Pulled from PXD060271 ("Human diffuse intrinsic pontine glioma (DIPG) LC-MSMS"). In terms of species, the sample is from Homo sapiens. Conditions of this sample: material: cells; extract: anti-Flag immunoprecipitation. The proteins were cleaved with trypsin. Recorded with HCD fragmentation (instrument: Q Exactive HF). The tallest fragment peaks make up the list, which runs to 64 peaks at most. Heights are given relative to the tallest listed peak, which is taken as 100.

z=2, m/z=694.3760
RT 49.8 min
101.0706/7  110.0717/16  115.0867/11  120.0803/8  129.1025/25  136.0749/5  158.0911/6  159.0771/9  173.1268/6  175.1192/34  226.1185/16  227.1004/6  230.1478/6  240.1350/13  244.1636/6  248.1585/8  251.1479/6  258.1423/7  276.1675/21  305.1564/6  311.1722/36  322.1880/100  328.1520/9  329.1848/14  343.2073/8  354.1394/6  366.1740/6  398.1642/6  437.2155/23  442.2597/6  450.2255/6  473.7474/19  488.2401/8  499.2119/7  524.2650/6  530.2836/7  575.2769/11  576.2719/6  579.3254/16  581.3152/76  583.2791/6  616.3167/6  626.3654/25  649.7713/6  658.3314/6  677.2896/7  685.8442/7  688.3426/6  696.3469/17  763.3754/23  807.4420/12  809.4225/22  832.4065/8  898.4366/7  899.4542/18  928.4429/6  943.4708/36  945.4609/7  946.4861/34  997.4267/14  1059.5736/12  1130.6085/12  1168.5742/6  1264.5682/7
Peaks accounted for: [(175.1192, "y1 +R"), (581.3152, "y5"), (696.3469, "y6 +D"), (809.4225, "y7 +I"), (946.4861, "y8 +H"), (473.7474, "y8++"), (1059.5736, "y9 +I"), (530.2836, "y9++"), (1130.6085, "y10 +A"), (258.1423, "b2 +[+57.0215]-VT"), (329.1848, "b3 +A"), (442.2597, "b4 +I"), (579.3254, "b5 +H"), (807.4420, "b7 +ID"), (158.0911, "y1-NH3"), (240.1350, "b2-H2O"), (311.1722, "b3-H2O"), (129.1025, "a1"), (230.1478, "a2"), (322.1880, "AIH internal"), (110.0717, "immonium H")]
Interpretation: [+57.0215]-VTAIHIDPATHR
Match confidence: 0.70
Observed mass: 1386.737 Da